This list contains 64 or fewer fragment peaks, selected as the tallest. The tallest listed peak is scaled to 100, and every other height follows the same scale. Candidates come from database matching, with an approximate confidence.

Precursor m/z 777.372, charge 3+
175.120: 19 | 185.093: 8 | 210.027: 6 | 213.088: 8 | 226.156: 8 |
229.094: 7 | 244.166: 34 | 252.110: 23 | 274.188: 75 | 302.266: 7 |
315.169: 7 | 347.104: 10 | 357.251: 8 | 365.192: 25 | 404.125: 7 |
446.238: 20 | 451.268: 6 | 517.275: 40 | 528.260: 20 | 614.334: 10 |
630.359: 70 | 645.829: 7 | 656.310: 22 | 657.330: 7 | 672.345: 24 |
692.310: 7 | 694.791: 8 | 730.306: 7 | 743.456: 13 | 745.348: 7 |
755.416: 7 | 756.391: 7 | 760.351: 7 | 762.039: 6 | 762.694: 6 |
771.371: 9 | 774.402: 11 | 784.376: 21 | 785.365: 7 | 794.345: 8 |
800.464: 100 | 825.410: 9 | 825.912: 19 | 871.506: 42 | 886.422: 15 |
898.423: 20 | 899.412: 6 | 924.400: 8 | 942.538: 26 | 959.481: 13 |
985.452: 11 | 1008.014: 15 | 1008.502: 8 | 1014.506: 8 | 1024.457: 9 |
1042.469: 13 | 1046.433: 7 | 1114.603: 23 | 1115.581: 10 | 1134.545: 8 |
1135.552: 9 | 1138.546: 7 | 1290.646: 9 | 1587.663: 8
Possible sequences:
* NHIYQQNSGC[+71.0371]GDAAGIIAGDVR	75%
* other	25%
Observed mass: 2329.094 Da
Peaks accounted for:
175.120: 19 y1+ | 185.093: 8 unassigned | 210.027: 6 unassigned | 213.088: 8 unassigned | 226.156: 8 unassigned |
229.094: 7 unassigned | 244.166: 34 unassigned | 252.110: 23 b2+ | 274.188: 75 y2+ | 302.266: 7 unassigned |
315.169: 7 unassigned | 347.104: 10 int. C[+71.0371]GD | 357.251: 8 unassigned | 365.192: 25 b3+ | 404.125: 7 int. GC[+71.0371]GD |
446.238: 20 y4+ | 451.268: 6 unassigned | 517.275: 40 y5+ | 528.260: 20 b4+ | 614.334: 10 unassigned |
630.359: 70 y6+ | 645.829: 7 unassigned | 656.310: 22 b5+ | 657.330: 7 unassigned | 672.345: 24 unassigned |
692.310: 7 unassigned | 694.791: 8 b12++ | 730.306: 7 b13++ | 743.456: 13 unassigned | 745.348: 7 unassigned |
755.416: 7 unassigned | 756.391: 7 unassigned | 760.351: 7 unassigned | 762.039: 6 unassigned | 762.694: 6 unassigned |
771.371: 9 parent-H2O+++ | 774.402: 11 unassigned | 784.376: 21 b6+ | 785.365: 7 unassigned | 794.345: 8 b15++ |
800.464: 100 y8+ | 825.410: 9 unassigned | 825.912: 19 unassigned | 871.506: 42 y9+ | 886.422: 15 unassigned |
898.423: 20 b7+ | 899.412: 6 unassigned | 924.400: 8 unassigned | 942.538: 26 y10+ | 959.481: 13 unassigned |
985.452: 11 b8+ | 1008.014: 15 unassigned | 1008.502: 8 unassigned | 1014.506: 8 unassigned | 1024.457: 9 b9-H2O+ |
1042.469: 13 b9+ | 1046.433: 7 unassigned | 1114.603: 23 unassigned | 1115.581: 10 unassigned | 1134.545: 8 unassigned |
1135.552: 9 unassigned | 1138.546: 7 unassigned | 1290.646: 9 unassigned | 1587.663: 8 b15+

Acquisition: Taxonomy: Ectocarpus siliculosus. Peptides were produced with trypsin as the protease. The instrument in this experiment was Q Exactive HF-X; ions were fragmented by HCD.